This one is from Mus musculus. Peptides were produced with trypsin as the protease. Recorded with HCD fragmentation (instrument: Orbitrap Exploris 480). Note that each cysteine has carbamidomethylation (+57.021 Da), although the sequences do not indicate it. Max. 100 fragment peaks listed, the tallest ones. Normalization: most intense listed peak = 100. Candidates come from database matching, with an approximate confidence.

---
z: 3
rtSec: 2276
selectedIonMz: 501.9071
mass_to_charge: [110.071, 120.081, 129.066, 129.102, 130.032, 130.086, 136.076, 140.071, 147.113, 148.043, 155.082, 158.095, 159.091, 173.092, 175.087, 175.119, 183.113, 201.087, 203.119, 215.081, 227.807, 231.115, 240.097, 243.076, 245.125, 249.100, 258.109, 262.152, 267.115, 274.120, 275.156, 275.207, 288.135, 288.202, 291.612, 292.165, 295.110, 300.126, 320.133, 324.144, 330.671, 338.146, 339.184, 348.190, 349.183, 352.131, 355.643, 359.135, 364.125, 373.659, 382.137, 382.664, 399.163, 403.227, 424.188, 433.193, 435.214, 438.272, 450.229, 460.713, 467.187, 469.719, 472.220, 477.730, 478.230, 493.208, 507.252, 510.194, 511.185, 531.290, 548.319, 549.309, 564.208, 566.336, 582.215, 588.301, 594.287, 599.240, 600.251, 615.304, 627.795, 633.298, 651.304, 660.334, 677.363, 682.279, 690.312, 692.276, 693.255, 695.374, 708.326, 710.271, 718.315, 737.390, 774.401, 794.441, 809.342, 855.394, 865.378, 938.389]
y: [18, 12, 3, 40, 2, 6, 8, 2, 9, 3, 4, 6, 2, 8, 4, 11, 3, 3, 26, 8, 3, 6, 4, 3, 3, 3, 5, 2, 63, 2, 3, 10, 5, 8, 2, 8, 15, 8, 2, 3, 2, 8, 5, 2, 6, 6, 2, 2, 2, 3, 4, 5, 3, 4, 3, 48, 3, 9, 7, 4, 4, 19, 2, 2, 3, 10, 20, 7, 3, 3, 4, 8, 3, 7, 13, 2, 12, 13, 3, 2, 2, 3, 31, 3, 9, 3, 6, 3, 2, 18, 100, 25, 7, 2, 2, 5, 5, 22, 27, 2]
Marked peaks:
| m/z | ion |
|---|---|
| 147.113 | y1 +K |
| 275.207 | y2 +K |
| 438.272 | y3 +Y |
| 566.336 | y4 +Q |
| 695.374 | y5 +E |
| 348.190 | y5(2+) |
| 794.441 | y6 +V |
| 435.214 | y10(3+) |
| 478.230 | y11(3+) +Q(+0.98) |
| 201.087 | b2 +AQ(+0.98) |
| 338.146 | b3 +H |
| 467.187 | b4 +E |
| 582.215 | b5 +D |
| 291.612 | b5(2+) |
| 710.271 | b6 +Q |
| 355.643 | b6(2+) |
| 809.342 | b7 +V |
| 938.389 | b8 +E |
| 129.102 | y1-H2O |
| 130.086 | y1-NH3 |
| 548.319 | y4-H2O |
| 549.309 | y4-NH3 |
| 275.156 | y4-NH3(2+) |
| 677.363 | y5-H2O |
| 339.184 | y5-H2O(2+) |
| 708.326 | y11-NH3(2+) |
| 320.133 | b3-H2O |
| 564.208 | b5-H2O |
| 693.255 | b6-NH3 |
| 173.092 | a2 |
| 682.279 | a6 |
| 364.125 | internal HED-H2O |
| 382.137 | internal HED |
| 510.194 | internal HEDQ |
| 110.071 | H immonium |
| 136.076 | Y immonium |
Interpretation: AQ(+0.98)HEDQVEQYKK (confident, 98%)
Modified residues: deamidation on Q2
Molecular formula: C64H98N18O24
Error: -0.4 ppm
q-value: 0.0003
Protein: Prelamin-A/C (Lmna, P48678)
Position in protein: 250-261
Measured neutral mass: 1502.699 Da